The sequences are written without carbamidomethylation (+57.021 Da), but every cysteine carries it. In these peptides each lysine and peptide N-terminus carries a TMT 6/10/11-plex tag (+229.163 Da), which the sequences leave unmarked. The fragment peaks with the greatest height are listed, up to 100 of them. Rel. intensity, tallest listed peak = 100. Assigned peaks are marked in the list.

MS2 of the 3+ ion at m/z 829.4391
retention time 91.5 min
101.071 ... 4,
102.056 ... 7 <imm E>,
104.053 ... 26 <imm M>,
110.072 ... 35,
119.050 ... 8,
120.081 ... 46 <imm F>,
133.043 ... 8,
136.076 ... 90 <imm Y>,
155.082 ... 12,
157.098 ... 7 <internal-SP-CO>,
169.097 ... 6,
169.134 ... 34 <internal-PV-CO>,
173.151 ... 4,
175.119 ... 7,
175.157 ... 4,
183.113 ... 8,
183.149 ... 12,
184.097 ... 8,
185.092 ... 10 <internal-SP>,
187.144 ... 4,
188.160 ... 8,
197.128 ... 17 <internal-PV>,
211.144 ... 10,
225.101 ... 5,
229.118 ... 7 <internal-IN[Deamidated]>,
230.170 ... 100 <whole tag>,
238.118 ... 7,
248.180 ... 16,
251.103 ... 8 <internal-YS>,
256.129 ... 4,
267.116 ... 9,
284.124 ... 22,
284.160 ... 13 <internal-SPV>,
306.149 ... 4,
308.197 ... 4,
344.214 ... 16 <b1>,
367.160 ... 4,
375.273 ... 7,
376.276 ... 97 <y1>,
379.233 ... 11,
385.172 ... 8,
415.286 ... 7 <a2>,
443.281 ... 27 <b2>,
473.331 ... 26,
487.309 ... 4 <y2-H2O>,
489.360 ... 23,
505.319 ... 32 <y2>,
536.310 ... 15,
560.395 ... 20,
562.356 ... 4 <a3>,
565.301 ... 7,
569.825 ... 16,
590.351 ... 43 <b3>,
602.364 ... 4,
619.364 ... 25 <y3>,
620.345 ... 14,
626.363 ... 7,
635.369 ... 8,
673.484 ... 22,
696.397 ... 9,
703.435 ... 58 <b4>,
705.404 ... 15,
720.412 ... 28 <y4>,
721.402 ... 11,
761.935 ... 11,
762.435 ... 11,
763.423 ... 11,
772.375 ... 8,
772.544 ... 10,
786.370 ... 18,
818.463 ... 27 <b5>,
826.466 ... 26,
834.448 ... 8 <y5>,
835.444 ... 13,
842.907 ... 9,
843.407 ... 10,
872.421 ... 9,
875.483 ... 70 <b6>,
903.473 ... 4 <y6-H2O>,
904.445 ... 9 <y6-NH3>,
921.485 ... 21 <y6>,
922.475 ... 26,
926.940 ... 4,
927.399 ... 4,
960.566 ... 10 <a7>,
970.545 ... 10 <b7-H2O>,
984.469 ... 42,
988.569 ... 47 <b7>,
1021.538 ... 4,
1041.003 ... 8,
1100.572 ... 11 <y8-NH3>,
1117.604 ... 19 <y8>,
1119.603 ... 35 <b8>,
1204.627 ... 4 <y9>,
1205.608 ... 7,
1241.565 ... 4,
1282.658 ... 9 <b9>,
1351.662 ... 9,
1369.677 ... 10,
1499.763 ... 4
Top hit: NVFIN[Deamidated]GIMYSPVSNTNEK (prob. 0.99)
PTMs: deamidation on N5
Elemental formula: C105[13C]8H178N24[15N]2O34S
Precursor mass error: +1.1 ppm
Bond coverage: 16 of 17
From protein: Alpha-2-macroglobulin (A2M, A0ABI7YCN6)
Residues: 638-655
Measured neutral mass: 2485.295 Da
Residues whose order the peaks leave open: P11-V12

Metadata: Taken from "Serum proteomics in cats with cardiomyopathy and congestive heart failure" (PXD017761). This sample is of Felis catus origin. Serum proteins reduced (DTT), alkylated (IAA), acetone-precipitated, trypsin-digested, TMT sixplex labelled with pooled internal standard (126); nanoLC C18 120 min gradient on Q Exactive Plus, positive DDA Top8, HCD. Sample details: material: serum. Proteins were proteolysed with trypsin.